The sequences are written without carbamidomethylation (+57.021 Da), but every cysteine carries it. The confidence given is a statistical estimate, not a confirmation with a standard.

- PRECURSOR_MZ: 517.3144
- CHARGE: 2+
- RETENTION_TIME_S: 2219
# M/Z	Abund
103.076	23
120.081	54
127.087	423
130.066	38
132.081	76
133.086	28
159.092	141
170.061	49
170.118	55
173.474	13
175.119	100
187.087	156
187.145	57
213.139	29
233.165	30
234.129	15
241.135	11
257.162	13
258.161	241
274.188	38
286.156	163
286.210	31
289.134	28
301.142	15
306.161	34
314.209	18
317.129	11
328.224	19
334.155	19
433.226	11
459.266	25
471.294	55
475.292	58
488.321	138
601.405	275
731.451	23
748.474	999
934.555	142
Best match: VWFIK[+86.0368]VR
Conf.: 0.90
Modified residues: hydroxyisobutyrylation on K5
Elemental formula: C52H80N12O10
Calculated monoisotopic mass: 1032.6120 Da
Error: +2.1 ppm
Cleavages seen: 6 of 6
From protein: V-type proton ATPase 116 kDa subunit a 1 (Atp6v0a1, Q9Z1G4)
Residues: 299-305
Residues whose order the peaks leave open: none
Fragment assignments: y1 175.12, y2 274.19, y3 488.32, y4 601.41, y5 748.47, y6 934.56, b2 286.16, b3 433.23, y2-NH3 257.16, y3-NH3 471.29, y5-NH3 731.45, y6-NH3++ 459.27, a2 258.16, internal WF-CO 306.16, internal K[+86.0368]V 314.21, internal IK[+86.0368] 328.22, internal WF 334.16, internal FIK[+86.0368] 475.29, imm(F) 120.08, imm(W) 159.09

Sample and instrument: The biological source of the sample is Mus musculus. The study examines how lactate accumulating during the ischemia stage of ischemic stroke affects brain injury through protein lysine lactylation. Label-free proteome and lactylproteome profiling compared mouse ischemic cortex from sham mice, mice after 6 h ischemia, and mice after 1.5 h ischemia plus 24 h reperfusion, with three replicates per group. The protease here was trypsin. Note that the data were acquired on Q Exactive Plus with HCD fragmentation.